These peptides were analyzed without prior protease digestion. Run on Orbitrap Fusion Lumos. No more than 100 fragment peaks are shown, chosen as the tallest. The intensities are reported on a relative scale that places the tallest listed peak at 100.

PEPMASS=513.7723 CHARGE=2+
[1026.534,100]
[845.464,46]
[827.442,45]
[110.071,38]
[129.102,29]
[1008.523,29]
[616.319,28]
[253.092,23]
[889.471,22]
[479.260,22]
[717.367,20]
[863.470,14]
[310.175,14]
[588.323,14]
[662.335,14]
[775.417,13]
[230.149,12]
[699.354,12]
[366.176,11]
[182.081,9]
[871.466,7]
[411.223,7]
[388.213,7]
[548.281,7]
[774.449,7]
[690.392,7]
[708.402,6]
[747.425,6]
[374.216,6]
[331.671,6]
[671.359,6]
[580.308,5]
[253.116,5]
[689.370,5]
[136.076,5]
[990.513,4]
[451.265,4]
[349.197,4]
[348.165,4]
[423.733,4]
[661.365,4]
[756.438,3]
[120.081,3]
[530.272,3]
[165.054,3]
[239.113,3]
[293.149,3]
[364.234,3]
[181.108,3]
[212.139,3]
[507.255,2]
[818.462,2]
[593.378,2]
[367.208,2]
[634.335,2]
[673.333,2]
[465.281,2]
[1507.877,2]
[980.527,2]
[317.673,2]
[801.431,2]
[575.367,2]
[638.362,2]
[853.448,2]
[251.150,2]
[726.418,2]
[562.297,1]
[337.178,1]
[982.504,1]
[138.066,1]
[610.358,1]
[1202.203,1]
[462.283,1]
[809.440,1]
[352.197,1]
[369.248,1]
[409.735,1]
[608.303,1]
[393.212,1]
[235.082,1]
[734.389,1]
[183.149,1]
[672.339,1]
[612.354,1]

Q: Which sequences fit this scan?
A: {"HDILHTKY": "firm"}

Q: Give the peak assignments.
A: 110.07 = imm. H | 136.08 = imm. Y | 182.08 = y1 | 212.14 = int. TK-18 | 230.15 = int. TK | 235.08 = b2-18 | 239.11 = int. HT | 251.15 = int. LH | 253.09 = b2 | 293.15 = y2-17 | 310.18 = y2 | 348.17 = b3-18 | 349.20 = int. HTK-18 | 352.20 = int. LHT | 364.23 = int. ILH | 366.18 = b3 | 367.21 = int. HTK | 393.21 = y3-18 | 411.22 = y3 | 451.27 = a4 | 465.28 = int. ILHT | 479.26 = b4 | 530.27 = y4-18 | 548.28 = y4 | 588.32 = a5 | 616.32 = b5 | 661.37 = y5 | 689.37 = a6 | 699.35 = b6-18 | 717.37 = b6 | 756.44 = y6-18 | 774.45 = y6 | 827.44 = b7-18 | 845.46 = b7 | 871.47 = y7-18 | 889.47 = y7 | 1026.53 = prec

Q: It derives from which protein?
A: Piezo-type mechanosensitive ion channel component 1 (PIEZO1, Q92508, Homo sapiens), residues 1947 to 1954.